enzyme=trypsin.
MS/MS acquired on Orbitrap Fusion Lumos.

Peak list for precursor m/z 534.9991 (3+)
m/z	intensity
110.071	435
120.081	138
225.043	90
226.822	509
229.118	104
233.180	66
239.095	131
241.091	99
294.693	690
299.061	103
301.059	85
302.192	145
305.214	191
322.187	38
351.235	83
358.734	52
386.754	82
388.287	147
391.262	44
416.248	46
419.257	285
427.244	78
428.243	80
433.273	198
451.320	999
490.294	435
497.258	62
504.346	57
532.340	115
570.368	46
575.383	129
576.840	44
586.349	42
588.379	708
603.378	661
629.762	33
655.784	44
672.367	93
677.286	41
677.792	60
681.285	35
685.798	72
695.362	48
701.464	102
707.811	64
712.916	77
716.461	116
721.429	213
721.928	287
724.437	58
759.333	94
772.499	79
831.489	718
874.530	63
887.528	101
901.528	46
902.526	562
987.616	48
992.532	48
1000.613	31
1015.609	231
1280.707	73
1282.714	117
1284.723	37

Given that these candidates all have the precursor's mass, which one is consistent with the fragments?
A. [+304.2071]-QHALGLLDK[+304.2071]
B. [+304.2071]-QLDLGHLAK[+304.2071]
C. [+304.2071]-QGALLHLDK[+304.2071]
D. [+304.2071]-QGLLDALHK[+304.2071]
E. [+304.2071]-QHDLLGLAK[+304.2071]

Candidate D, [+304.2071]-QGLLDALHK[+304.2071].

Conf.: confident
Fragment assignments: 451.320 -> y1 +K[+304.2071], 588.379 -> y2 +H, 294.693 -> y2(2+), 701.464 -> y3 +L, 351.235 -> y3(2+), 772.499 -> y4 +A, 386.754 -> y4(2+), 887.528 -> y5 +D, 1000.613 -> y6 +L, 433.273 -> b1 +[+304.2071]-Q, 490.294 -> b2 +G, 603.378 -> b3 +L, 716.461 -> b4 +L, 831.489 -> b5 +D, 902.526 -> b6 +A, 1015.609 -> b7 +L, 576.840 -> b8(2+) +H, 570.368 -> y2-H2O, 586.349 -> b3-NH3, 575.383 -> a3, 874.530 -> a6, 987.616 -> a7, 229.118 -> internal LD, 322.187 -> internal ALH, 110.071 -> Imm-H, 305.214 -> tag ion